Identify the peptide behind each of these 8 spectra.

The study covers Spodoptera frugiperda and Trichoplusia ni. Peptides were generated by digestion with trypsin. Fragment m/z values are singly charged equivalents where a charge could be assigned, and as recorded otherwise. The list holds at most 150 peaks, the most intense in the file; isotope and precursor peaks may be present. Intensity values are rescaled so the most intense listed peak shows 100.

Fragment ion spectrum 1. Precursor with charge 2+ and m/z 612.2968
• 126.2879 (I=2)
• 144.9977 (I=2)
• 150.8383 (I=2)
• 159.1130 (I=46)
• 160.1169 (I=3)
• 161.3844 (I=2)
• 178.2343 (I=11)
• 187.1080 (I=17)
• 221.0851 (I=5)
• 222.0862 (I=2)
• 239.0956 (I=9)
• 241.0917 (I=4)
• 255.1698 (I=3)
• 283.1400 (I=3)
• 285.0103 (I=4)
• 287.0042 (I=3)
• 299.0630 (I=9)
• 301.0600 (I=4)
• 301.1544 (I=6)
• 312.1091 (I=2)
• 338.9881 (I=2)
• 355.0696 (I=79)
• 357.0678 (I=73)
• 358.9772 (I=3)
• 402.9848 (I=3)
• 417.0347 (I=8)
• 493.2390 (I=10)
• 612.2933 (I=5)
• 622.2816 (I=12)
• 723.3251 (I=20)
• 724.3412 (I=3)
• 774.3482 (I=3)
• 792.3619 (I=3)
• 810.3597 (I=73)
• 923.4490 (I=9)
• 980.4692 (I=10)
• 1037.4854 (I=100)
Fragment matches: 159.1130 = a(2); 160.1169 = a(2) 13C; 187.1080 = b(2); 283.1400 = b(4)-H2O; 301.1544 = b(4); 493.2390 = y(5); 622.2816 = y(6); 723.3251 = y(7); 792.3619 = y(8)-H2O; 810.3597 = y(8); 923.4490 = y(9); 980.4692 = y(10); 1037.4854 = y(11)
Assignment: SVGGLSTESSGSR
Chance of being right: 99%

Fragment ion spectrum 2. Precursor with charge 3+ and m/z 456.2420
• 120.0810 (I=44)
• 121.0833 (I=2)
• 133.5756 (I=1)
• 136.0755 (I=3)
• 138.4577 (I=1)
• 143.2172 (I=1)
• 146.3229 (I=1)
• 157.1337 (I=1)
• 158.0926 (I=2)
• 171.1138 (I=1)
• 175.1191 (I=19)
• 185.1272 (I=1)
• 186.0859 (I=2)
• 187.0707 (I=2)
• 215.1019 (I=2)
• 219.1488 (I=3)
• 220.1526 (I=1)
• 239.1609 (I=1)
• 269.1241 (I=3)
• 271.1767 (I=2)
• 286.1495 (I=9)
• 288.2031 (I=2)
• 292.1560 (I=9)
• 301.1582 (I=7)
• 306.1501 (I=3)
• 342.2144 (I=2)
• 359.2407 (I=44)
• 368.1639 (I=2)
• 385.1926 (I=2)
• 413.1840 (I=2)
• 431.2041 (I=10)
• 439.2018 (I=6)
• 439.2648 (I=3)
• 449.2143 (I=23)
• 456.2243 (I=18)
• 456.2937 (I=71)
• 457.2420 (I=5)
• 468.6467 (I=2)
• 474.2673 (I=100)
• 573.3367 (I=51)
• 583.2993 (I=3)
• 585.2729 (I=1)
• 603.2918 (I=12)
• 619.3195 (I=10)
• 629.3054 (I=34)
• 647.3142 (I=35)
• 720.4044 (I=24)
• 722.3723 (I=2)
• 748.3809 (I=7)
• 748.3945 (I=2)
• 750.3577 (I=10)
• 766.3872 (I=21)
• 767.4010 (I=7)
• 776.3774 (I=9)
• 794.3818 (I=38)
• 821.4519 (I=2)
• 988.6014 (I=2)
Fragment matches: 120.0810 = imm. F; 121.0833 = imm. F 13C; 136.0755 = imm. Y; 157.1337 = int. AL-CO; 158.0926 = y(1)-NH3; 175.1191 = y(1); 185.1272 = int. AL; 187.0707 = int. DA; 215.1019 = int. VD; 269.1241 = b(2)-NH3; 271.1767 = y(2)-NH3; 286.1495 = b(2); 288.2031 = y(2); 342.2144 = y(3)-NH3; 359.2407 = y(3); 431.2041 = b(3)-H2O; 449.2143 = b(3); 474.2673 = y(4); 573.3367 = y(5); 619.3195 = a(5); 629.3054 = b(5)-H2O; 647.3142 = b(5); 720.4044 = y(6); 766.3872 = a(6); 776.3774 = b(6)-H2O; 794.3818 = b(6); 821.4519 = y(7)
Assignment: ERYPTFVDALR
Chance of being right: 99%

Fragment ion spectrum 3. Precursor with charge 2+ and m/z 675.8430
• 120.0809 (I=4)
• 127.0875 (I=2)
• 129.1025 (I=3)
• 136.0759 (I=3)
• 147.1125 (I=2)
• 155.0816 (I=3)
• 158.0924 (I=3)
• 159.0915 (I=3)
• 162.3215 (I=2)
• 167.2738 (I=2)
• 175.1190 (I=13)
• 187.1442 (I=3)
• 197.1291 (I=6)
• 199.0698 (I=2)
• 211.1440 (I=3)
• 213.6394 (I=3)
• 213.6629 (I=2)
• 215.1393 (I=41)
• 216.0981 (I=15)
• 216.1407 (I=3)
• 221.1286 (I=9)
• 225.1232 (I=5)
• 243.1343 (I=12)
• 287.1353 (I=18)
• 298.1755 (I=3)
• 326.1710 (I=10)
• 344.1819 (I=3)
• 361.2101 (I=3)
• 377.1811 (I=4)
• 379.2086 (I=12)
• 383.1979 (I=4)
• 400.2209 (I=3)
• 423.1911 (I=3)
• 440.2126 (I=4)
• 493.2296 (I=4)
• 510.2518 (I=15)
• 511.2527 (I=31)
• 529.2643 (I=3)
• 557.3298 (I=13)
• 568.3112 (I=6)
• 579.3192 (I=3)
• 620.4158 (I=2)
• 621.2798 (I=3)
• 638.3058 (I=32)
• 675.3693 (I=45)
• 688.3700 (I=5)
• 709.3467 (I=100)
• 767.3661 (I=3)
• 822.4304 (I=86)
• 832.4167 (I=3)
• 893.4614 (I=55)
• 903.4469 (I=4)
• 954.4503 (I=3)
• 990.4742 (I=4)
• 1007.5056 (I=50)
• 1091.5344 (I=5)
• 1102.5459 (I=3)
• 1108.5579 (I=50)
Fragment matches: 120.0809 = imm. F; 158.0924 = y(1)-NH3; 175.1190 = y(1); 215.1393 = a(2); 216.0981 = int. TN; 216.1407 = a(2) 13C; 225.1232 = b(2)-H2O; 243.1343 = b(2); 287.1353 = int. TNA; 326.1710 = b(3)-H2O; 344.1819 = b(3); 379.2086 = y(3); 400.2209 = int. LTNA; 440.2126 = b(4)-H2O; 510.2518 = y(4); 511.2527 = b(5)-H2O; 529.2643 = b(5); 621.2798 = y(5)-NH3; 638.3058 = y(5); 709.3467 = y(6); 822.4304 = y(7); 893.4614 = y(8); 990.4742 = y(9)-NH3; 1007.5056 = y(9); 1091.5344 = y(10)-NH3; 1108.5579 = y(10)
Assignment: ELTNALAQMGFR
Chance of being right: 99%

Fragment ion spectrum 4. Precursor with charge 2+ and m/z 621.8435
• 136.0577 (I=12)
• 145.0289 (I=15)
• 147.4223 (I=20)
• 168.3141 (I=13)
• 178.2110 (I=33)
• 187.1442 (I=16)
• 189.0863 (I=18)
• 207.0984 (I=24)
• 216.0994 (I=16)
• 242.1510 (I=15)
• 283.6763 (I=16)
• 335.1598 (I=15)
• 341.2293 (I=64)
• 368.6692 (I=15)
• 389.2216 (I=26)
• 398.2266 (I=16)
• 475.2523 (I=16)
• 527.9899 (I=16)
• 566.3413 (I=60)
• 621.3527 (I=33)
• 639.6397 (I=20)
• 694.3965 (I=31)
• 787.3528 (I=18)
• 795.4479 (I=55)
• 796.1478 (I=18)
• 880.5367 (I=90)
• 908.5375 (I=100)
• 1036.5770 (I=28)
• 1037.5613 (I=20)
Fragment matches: 189.0863 = y(2)-H2O; 207.0984 = y(2); 216.0994 = int. QS; 242.1510 = int. LQ; 283.6763 = b(5)^2; 335.1598 = y(3); 341.2293 = b(3); 389.2216 = b(7)-H2O^2; 398.2266 = b(7)^2; 566.3413 = b(5); 694.3965 = b(6); 795.4479 = b(7); 880.5367 = a(8); 908.5375 = b(8); 1036.5770 = b(9)
Assignment: RLAPQQTLQST
Chance of being right: 99%

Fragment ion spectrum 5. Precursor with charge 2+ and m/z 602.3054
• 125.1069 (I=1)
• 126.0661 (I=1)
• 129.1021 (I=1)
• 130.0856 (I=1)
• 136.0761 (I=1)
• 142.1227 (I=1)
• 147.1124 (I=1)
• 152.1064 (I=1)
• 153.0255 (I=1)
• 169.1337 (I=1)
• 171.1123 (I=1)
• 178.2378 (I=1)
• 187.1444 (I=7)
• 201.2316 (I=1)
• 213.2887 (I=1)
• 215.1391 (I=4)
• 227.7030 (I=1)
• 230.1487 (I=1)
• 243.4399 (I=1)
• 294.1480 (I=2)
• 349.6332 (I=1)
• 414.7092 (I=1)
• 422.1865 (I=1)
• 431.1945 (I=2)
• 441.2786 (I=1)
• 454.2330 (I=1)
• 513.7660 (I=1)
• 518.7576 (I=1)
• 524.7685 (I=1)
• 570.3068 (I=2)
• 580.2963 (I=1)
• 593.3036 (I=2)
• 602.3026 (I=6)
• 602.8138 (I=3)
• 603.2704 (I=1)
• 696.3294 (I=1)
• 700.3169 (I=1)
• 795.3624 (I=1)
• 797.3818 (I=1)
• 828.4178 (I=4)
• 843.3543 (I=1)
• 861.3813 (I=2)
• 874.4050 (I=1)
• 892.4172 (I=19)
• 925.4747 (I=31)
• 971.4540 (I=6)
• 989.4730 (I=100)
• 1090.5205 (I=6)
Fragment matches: 129.1021 = y(1)-H2O; 130.0856 = y(1)-NH3; 147.1124 = y(1); 187.1444 = a(2); 215.1391 = b(2); 230.1487 = y(2)-CH4SO; 294.1480 = y(2); 570.3068 = prec-CH4SO^2; 593.3036 = prec-H2O^2; 602.3026 = prec^2; 696.3294 = int. PPSREE; 795.3624 = y(6); 828.4178 = y(7)-CH4SO; 874.4050 = y(7)-H2O; 892.4172 = y(7); 925.4747 = y(8)-CH4SO; 971.4540 = y(8)-H2O; 989.4730 = y(8); 1090.5205 = y(9)
Assignment: LTPPSREEM[Oxidation]K
Chance of being right: 90%

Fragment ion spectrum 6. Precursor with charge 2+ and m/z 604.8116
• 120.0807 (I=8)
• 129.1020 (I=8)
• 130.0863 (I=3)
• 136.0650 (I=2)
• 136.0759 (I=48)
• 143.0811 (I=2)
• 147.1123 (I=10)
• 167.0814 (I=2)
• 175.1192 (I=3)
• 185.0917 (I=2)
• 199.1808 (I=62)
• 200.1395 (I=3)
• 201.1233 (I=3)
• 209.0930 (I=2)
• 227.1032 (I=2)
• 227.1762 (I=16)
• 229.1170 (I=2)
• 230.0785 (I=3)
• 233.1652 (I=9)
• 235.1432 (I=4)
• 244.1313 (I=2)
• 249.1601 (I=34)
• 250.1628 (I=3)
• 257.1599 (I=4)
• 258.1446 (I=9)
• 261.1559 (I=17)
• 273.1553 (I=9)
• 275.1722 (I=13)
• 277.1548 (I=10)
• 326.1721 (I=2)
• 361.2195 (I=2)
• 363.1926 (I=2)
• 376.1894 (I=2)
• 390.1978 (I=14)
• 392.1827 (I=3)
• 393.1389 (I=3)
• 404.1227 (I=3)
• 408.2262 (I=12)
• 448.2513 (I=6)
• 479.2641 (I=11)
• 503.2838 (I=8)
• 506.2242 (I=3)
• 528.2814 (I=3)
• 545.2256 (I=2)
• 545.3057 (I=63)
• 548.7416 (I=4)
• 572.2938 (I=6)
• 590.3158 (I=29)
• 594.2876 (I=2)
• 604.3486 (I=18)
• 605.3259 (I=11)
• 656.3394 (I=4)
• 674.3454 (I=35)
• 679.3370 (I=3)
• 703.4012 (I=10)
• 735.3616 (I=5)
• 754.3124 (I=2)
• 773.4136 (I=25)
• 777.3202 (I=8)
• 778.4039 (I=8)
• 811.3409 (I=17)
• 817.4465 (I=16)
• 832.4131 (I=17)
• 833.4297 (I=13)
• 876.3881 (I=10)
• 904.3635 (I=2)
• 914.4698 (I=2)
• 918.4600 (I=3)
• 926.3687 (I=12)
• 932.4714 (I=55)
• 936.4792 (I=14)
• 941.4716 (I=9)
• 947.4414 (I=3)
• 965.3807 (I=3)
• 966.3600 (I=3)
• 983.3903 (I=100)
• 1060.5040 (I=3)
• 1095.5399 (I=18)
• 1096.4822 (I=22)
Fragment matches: 129.1020 = y(1)-H2O; 130.0863 = y(1)-NH3; 136.0759 = imm. Y; 147.1123 = y(1); 249.1601 = a(2); 250.1628 = a(2) 13C; 257.1599 = y(2)-H2O; 258.1446 = y(2)-NH3; 275.1722 = y(2); 277.1548 = b(2); 390.1978 = y(3); 392.1827 = b(3); 393.1389 = int. YDN; 503.2838 = y(4); 506.2242 = b(4); 590.3158 = y(5); 703.4012 = y(6); 817.4465 = y(7); 914.4698 = y(8)-H2O; 932.4714 = y(8); 1095.5399 = y(9)
Assignment: IYDNISIDQK
Chance of being right: 99%

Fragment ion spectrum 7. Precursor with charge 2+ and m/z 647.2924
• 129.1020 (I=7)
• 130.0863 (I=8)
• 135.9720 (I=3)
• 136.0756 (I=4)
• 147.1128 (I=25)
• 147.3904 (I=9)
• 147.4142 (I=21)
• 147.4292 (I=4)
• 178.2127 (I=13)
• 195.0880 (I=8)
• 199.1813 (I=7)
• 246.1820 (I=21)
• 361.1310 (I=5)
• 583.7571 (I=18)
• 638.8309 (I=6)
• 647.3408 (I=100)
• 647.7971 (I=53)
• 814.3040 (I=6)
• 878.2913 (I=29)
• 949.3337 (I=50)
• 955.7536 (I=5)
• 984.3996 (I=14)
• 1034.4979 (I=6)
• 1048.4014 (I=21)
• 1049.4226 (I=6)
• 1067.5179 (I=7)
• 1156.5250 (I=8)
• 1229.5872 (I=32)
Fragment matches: 129.1020 = y(1)-H2O; 130.0863 = y(1)-NH3; 136.0756 = imm. Y; 147.1128 = y(1); 195.0880 = b(2); 246.1820 = y(2); 814.3040 = b(7)-CH4SO; 878.2913 = b(7); 949.3337 = b(8); 984.3996 = b(9)-CH4SO; 1048.4014 = b(9); 1156.5250 = y(10)
Assignment: HGEM[Oxidation]DYEAVVK
Chance of being right: 99%

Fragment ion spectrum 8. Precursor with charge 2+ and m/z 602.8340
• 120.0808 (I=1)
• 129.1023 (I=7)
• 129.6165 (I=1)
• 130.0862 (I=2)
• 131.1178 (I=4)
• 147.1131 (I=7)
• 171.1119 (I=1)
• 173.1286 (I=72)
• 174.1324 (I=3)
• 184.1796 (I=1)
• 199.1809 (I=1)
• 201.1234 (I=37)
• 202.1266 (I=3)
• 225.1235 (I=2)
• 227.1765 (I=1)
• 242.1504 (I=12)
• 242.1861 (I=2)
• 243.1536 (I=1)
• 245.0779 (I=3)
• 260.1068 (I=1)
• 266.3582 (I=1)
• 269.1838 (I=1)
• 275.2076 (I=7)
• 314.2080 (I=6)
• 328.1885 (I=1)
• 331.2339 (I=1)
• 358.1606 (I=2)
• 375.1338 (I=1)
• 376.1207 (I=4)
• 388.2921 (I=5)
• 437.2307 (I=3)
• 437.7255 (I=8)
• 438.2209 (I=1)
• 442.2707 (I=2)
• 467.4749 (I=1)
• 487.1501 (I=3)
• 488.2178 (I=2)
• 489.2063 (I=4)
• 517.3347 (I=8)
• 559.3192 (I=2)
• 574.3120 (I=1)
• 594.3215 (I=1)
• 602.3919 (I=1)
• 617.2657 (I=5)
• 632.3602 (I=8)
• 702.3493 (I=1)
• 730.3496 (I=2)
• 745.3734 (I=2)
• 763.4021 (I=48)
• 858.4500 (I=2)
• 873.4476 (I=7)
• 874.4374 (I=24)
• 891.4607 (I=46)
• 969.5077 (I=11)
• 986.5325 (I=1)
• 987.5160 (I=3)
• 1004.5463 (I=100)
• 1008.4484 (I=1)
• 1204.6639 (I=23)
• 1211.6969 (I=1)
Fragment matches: 129.1023 = y(1)-H2O; 130.0862 = y(1)-NH3; 147.1131 = y(1); 173.1286 = a(2); 174.1324 = a(2) 13C; 199.1809 = int. IL-CO; 201.1234 = b(2); 202.1266 = b(2) 13C; 227.1765 = int. IL; 242.1504 = int. LQ; 242.1861 = int. LK; 243.1536 = int. LQ 13C; 245.0779 = int. DE; 260.1068 = int. QM; 275.2076 = y(2); 314.2080 = b(3); 358.1606 = int. DEL; 375.1338 = int. QMD; 376.1207 = int. MDE; 388.2921 = y(3); 437.2307 = y(7)-H2O^2; 437.7255 = y(7)-NH3^2; 442.2707 = b(4); 488.2178 = int. LQMD; 517.3347 = y(4); 559.3192 = y(9)^2; 594.3215 = prec-NH3^2; 632.3602 = y(5); 763.4021 = y(6); 873.4476 = y(7)-H2O; 874.4374 = y(7)-NH3; 891.4607 = y(7); 986.5325 = y(8)-H2O; 987.5160 = y(8)-NH3; 1004.5463 = y(8); 1204.6639 = prec
Assignment: SILQMDELKK
Chance of being right: 99%